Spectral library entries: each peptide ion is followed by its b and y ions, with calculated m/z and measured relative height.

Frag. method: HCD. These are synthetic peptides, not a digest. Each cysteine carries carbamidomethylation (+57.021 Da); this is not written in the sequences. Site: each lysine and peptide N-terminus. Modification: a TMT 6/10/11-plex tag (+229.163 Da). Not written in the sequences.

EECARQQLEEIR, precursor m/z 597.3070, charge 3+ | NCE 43
175.119 849 = y1
288.203 999 = y2
359.213 180 = b1
417.246 140 = y3
438.216 120 = b5++
488.255 280 = b2
502.245 70 = b6++
546.288 120 = y4
566.274 190 = b7++
571.817 20 = y9++
622.816 80 = b8++
648.286 170 = b3
651.833 50 = y10++
659.372 120 = y5
687.338 200 = b9++
716.354 50 = y11++
719.323 80 = b4
751.859 120 = b10++
787.431 60 = y6
808.401 30 = b11++
875.424 10 = b5
915.489 70 = y7

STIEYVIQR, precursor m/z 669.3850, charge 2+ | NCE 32
175.119 424 = y1
303.178 56 = y2
317.202 160 = b1
416.262 56 = y3
418.250 152 = b2
515.330 40 = y4
531.334 112 = b3
660.377 999 = b4
678.393 368 = y5
807.436 168 = y6
823.440 695 = b5
920.520 144 = y7
922.508 799 = b6
1021.568 208 = y8
1035.592 304 = b7
1163.651 192 = b8

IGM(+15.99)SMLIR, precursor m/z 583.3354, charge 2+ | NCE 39
175.119 999 = y1
288.203 64 = y2
343.254 361 = b1
400.276 85 = b2
401.287 85 = y3
532.328 276 = y4
547.311 42 = b3
619.360 170 = y5
634.343 128 = b4
765.384 149 = b5
766.395 64 = y6
823.416 42 = y7
878.468 128 = b6

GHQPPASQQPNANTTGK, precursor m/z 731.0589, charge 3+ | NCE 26
276.658 150 = b3++
287.192 30 = b1
325.185 120 = b4++
376.276 70 = y1
409.230 120 = b6++
424.251 260 = b2
433.297 290 = y2
452.746 60 = b7++
516.288 200 = y8++
516.775 230 = b8++
534.345 310 = y3
552.309 999 = b3
580.317 10 = y9++
580.804 290 = b9++
635.393 270 = y4
649.362 60 = b4
686.352 50 = b11++
721.871 60 = b12++
749.435 300 = y5
778.892 20 = b13++
817.452 110 = b6
820.473 250 = y6
904.484 70 = b7
934.516 110 = y7
1031.568 639 = y8
1032.542 420 = b8
1159.627 30 = y9
1160.601 270 = b9
1374.718 10 = y11

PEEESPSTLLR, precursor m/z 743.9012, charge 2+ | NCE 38
175.119 999 = y1
288.203 110 = y2
401.287 80 = y3
456.266 300 = b2
502.335 50 = y4
585.308 260 = b3
589.367 20 = y5
714.351 390 = b4
773.452 360 = y7
801.383 529 = b5
902.494 140 = y8
985.468 90 = b7
1031.537 140 = y9
1086.515 120 = b8
1160.579 30 = y10
1199.599 60 = b9

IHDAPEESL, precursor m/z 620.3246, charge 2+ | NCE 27
132.102 70 = y1
219.134 230 = y2
333.692 180 = b4++
343.254 40 = b1
348.177 60 = y3
382.219 90 = b5++
446.740 400 = b6++
480.313 80 = b2
511.261 929 = b7++
554.777 589 = b8++
574.272 410 = y5
595.340 330 = b3
645.309 60 = y6
666.377 999 = b4
763.430 10 = b5
892.473 120 = b6
1021.515 100 = b7

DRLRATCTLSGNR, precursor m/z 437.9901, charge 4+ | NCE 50
175.119 679 = y1
251.153 200 = b2++
257.499 140 = b4+++
281.178 20 = b5+++
289.162 80 = y2
307.695 40 = b3++
314.861 50 = b6+++
345.197 410 = b1
346.183 350 = y3
368.204 40 = b7+++
385.745 80 = b4++
421.264 30 = b5++
433.215 999 = y4
471.788 200 = b6++
501.298 20 = b2
546.299 150 = y5
551.803 30 = b7++
614.382 50 = b3
647.347 20 = y6

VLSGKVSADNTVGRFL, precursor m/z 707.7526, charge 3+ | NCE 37
279.170 210 = y2
329.239 631 = b1
442.323 263 = b2
472.321 315 = b5++
492.293 105 = y4
521.855 263 = b6++
529.355 105 = b3
565.371 263 = b7++
586.376 53 = b4
591.361 53 = y5
600.889 105 = b8++
658.403 999 = b9++
692.409 105 = y6
715.424 315 = b10++
765.948 368 = b11++
796.952 105 = y13++
806.452 736 = y7
815.482 105 = b12++
840.468 263 = y14++
843.993 105 = b13++
897.010 315 = y15++
921.479 53 = y8
992.516 53 = y9
1079.548 105 = y10
1178.616 53 = y11

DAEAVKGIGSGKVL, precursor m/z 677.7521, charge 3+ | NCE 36
231.170 110 = y2
345.197 809 = b1
416.234 270 = b2
536.824 699 = b6++
545.277 689 = b3
565.335 789 = b7++
588.428 90 = y3
616.314 629 = b4
621.877 679 = b8++
645.450 240 = y4
650.387 330 = b9++
658.937 519 = y9++
693.903 170 = b10++
708.471 220 = y10++
715.382 360 = b5
722.414 120 = b11++
743.990 729 = y11++
789.503 999 = y6
808.511 230 = y12++
844.030 929 = y13++
902.587 280 = y7
959.609 759 = y8
1072.640 70 = b6